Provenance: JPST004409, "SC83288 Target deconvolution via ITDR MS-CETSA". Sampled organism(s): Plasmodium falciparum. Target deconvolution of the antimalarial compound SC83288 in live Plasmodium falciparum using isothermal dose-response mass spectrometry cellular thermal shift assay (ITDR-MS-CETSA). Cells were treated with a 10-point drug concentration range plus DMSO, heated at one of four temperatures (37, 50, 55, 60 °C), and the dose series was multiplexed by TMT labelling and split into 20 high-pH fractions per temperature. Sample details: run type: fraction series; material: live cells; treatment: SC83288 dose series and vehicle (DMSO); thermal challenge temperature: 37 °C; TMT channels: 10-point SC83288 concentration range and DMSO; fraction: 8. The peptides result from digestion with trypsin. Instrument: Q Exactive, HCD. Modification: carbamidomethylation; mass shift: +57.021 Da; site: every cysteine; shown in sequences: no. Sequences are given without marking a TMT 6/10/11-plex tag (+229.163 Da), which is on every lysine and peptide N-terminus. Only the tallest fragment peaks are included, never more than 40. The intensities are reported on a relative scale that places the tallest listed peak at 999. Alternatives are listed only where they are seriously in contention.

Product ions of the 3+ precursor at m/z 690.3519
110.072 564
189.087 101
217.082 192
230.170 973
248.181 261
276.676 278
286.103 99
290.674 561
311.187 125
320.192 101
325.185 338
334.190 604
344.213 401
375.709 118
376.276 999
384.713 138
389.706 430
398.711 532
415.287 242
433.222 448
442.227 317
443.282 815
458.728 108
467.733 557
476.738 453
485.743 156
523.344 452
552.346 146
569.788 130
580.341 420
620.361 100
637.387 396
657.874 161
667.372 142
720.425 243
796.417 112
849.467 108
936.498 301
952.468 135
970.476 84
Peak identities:
376.276 y1
523.344 y2
637.387 y3
344.213 b1
443.282 b2
580.341 b3
290.674 b3++
667.372 b4
334.190 b4++
796.417 b5
398.711 b5++
442.227 b6++
970.476 b7
485.743 b7++
620.361 y3-NH3
720.425 y4-CH4SO
849.467 y5-CH4SO
936.498 y6-CH4SO
325.185 b4-H2O++
389.706 b5-H2O++
433.222 b6-H2O++
952.468 b7-H2O
476.738 b7-H2O++
569.788 b9-H2O++
415.287 a2
552.346 a3
189.087 SE-CO internal
217.082 SE internal
110.072 Imm-H
230.170 intact tag
Shortlist:
  NVHSESSVSEM(ox)NFK	0.99
PTMs: oxidation on M11 | Theoretical neutral mass: 2068.0301 Da | Explained intensity: 85% | Backbone bonds with an ion: 10 of 13 | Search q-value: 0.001 | Source protein: Exported lipase 2 (PF3D7_1001600, Q8IK20) | Measured neutral mass: 2068.034 Da | Residues the ladder does not order: V8-M11